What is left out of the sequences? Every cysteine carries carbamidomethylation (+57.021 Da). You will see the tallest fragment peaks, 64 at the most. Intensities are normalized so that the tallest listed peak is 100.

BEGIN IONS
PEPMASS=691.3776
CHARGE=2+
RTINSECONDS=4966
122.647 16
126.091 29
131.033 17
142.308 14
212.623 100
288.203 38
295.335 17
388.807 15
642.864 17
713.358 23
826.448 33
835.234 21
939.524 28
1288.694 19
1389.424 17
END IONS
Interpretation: ASGGK(ac)LIFYDLR [0.85]
Modified residues: acetylation on K5
Elemental formula: C64H100N16O18
Calculated monoisotopic mass: 1380.7402 Da
Error: +0.4 ppm
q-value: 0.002
From protein: Lysine--tRNA ligase (Kars1, Q99MN1)
Residues: 135-146
Taxon: Mus musculus
Measured neutral mass: 1380.741 Da
Annotation:
| m/z | ion |
|---|---|
| 288.203 | y2 |
| 713.358 | y5 |
| 826.448 | y6 |
| 939.524 | y7 |
| 126.091 | K(ac)-17 immonium |

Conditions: The biological source of the sample is Mus musculus. Sample details: strain: 3T3-L1; material: differentiating adipocyte cells; extract: acetyl-lysine peptide immunoaffinity enrichment. The peptides result from digestion with trypsin. Data were collected on Q Exactive HF.